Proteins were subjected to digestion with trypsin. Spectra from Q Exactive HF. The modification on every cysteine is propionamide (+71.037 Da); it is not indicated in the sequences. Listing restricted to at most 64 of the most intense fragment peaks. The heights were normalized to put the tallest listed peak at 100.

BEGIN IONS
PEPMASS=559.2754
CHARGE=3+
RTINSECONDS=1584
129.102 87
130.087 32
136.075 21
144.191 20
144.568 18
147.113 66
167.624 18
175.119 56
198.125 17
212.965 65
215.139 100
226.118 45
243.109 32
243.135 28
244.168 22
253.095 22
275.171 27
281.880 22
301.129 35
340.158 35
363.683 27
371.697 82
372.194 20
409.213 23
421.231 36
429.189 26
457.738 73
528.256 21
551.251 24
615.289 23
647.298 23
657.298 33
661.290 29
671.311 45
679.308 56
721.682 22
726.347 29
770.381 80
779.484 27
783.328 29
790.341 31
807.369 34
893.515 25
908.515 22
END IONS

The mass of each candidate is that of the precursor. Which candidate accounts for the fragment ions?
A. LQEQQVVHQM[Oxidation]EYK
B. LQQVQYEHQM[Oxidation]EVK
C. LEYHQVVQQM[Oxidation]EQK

Option C. Matched b and y fragment ions: 1 for A, 1 for B and 9 for C.

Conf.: near certain, 99%
Marked peaks: 147.113 -> y1 +K, 275.171 -> y2 +Q, 551.251 -> y4 +M[Oxidation]E, 679.308 -> y5 +Q, 340.158 -> y5^2, 807.369 -> y6 +Q, 243.135 -> b2 +LE, 671.311 -> b5 +YHQ, 770.381 -> b6 +V, 129.102 -> y1-18, 130.087 -> y1-17, 661.290 -> y5-18, 790.341 -> y6-17, 215.139 -> a2, 429.189 -> int YHQ, 528.256 -> int YHQV, 136.075 -> imm(Y)